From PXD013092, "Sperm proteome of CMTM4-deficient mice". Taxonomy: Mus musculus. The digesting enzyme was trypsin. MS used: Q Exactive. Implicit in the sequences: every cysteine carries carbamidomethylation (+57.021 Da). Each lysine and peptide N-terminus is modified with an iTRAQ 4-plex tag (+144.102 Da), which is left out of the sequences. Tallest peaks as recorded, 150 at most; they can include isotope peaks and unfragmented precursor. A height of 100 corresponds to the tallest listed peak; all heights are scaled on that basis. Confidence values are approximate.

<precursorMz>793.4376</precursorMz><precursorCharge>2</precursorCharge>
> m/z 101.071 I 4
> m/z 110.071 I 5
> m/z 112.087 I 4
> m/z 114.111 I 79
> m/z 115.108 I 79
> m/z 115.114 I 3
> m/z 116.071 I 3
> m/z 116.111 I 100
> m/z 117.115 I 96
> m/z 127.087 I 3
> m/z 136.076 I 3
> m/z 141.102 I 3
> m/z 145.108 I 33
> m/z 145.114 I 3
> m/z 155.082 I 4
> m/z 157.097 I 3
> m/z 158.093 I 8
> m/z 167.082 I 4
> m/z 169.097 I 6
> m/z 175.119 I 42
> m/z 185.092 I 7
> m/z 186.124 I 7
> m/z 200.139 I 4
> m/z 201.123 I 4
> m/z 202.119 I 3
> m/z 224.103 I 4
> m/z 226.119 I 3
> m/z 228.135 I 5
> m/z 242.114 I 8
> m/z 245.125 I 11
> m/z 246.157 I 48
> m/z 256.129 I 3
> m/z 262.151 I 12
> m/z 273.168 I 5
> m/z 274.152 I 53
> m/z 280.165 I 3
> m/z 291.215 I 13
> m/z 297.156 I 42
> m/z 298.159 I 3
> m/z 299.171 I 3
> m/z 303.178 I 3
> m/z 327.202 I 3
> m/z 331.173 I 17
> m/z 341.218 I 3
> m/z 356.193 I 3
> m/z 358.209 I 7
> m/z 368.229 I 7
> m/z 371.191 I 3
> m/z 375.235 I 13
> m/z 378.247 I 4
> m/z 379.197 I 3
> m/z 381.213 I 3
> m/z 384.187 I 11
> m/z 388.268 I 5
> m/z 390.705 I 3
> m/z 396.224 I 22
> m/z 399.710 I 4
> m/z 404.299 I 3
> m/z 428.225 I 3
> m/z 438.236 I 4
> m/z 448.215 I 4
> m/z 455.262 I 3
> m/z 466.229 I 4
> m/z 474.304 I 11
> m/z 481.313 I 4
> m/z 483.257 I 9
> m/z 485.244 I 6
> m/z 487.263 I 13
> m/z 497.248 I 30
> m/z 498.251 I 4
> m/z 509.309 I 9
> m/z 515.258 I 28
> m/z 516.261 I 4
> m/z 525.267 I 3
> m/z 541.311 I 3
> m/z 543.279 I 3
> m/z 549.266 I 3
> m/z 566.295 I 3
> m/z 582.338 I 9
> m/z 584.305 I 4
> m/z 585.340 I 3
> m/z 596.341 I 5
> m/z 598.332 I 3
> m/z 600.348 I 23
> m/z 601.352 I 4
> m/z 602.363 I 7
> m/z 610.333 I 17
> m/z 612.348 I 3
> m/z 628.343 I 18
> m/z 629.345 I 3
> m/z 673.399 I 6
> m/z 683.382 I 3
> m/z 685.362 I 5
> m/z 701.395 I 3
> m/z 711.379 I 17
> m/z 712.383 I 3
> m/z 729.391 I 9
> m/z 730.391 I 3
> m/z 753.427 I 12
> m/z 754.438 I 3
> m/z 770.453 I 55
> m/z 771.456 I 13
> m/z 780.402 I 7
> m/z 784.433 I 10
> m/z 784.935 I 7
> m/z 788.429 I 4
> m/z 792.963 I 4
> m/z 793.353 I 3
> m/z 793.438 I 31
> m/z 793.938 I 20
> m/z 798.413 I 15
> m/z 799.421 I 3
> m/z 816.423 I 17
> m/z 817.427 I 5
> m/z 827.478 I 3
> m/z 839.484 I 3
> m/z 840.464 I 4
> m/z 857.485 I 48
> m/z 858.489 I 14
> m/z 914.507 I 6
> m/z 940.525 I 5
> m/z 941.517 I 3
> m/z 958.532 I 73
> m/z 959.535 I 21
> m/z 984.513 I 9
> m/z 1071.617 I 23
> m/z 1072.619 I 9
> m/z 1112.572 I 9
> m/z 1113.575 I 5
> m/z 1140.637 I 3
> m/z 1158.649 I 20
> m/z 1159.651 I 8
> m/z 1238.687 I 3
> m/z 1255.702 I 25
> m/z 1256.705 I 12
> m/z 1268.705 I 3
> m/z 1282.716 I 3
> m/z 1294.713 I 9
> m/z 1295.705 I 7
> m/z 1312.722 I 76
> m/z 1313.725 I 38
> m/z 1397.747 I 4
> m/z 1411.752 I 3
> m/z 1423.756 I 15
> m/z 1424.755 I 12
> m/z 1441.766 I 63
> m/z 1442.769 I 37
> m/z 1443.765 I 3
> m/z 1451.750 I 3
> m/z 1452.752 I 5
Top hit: EGPSLTSPAQVLSR (secure, 99%)
Modifications: only the fixed ones | Monoisotopic mass: 1584.8593 Da | Error: +0.8 ppm | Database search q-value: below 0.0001 | From protein: Triokinase/FMN cyclase (Tkfc, Q8VC30) | Protein's organism: Mus musculus | Precursor neutral mass: 1584.861 Da | Order not fixed by the main ion series: none
Fragment ions:
101.071 imm Q
112.087 imm R-NH3
114.111 reporter
115.108 reporter
115.114 reporter
116.111 reporter
117.115 reporter
127.087 GP-CO internal
141.102 PA-CO internal
145.108 tag ion
155.082 GP internal
157.097 PS-CO internal
158.093 y1-NH3
167.082 PS-H2O internal
169.097 PA internal
175.119 y1
185.092 PS internal
200.139 QV-CO internal
201.123 SL internal
224.103 GPS-H2O internal
228.135 QV internal
242.114 GPS internal
245.125 y2-NH3
246.157 a1
256.129 SPA internal
262.151 y2
274.152 b1
297.156 PAQ internal
298.159 PAQ internal M+1
299.171 AQV internal
303.178 a2
331.173 b2
341.218 QVL internal
358.209 y3-NH3
375.235 y3
384.187 SPAQ internal
396.224 PAQV internal
428.225 b3
474.304 y4
487.263 a4
497.248 b4-H2O
498.251 b4-H2O M+1
509.309 PAQVL internal
515.258 b4
516.261 b4 M+1
585.340 y5-NH3
596.341 PAQVLS internal
600.348 a5
601.352 a5 M+1
602.363 y5
610.333 b5-H2O
628.343 b5
629.345 b5 M+1
673.399 y6
701.395 a6
711.379 b6-H2O
712.383 b6-H2O M+1
729.391 b6
730.391 b6 M+1
753.427 y7-NH3
770.453 y7
771.456 y7 M+1
784.433 p-H2O++
784.935 p-H2O++ M+1
788.429 a7
793.438 p++
793.938 p++ M+1
798.413 b7-H2O
799.421 b7-H2O M+1
816.423 b7
817.427 b7 M+1
840.464 y8-NH3
857.485 y8
858.489 y8 M+1
940.525 y9-H2O
958.532 y9
959.535 y9 M+1
984.513 b9
1071.617 y10
1072.619 y10 M+1
1112.572 b10
1113.575 b10 M+1
1140.637 y11-H2O
1158.649 y11
1159.651 y11 M+1
1255.702 y12
1256.705 y12 M+1
1294.713 y13-H2O
1312.722 y13
1313.725 y13 M+1
1411.752 b13